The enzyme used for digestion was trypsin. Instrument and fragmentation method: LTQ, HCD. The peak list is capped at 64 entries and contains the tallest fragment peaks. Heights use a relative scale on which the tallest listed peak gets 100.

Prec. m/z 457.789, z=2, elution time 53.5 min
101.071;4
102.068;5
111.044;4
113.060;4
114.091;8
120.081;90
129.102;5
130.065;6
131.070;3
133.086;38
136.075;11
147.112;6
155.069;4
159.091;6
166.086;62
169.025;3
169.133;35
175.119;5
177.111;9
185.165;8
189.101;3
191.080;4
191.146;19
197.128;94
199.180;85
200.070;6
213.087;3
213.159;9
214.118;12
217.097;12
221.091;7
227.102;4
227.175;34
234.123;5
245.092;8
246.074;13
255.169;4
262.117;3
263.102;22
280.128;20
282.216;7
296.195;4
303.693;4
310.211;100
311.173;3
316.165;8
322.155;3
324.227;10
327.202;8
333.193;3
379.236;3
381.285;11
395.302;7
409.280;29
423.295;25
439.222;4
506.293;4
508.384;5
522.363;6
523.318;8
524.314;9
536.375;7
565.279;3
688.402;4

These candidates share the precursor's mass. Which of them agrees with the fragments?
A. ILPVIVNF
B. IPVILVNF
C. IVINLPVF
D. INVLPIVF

Candidate A. b and y ions matched: 7 for A, 5 for B, 2 for C and 2 for D.

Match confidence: 99%
What each peak is:
| m/z | ion |
|---|---|
| 120.081 | imm(F) |
| 166.086 | y1 |
| 199.180 | a2 |
| 227.175 | b2 |
| 262.117 | y2-H2O |
| 263.102 | y2-NH3 |
| 280.128 | y2 |
| 310.211 | internal-LPV |
| 324.227 | b3 |
| 327.202 | internal-IVN |
| 395.302 | a4 |
| 409.280 | internal-PVIV |
| 423.295 | b4 |
| 508.384 | a5 |
| 523.318 | internal-PVIVN |
| 536.375 | b5 |
| 688.402 | y6 |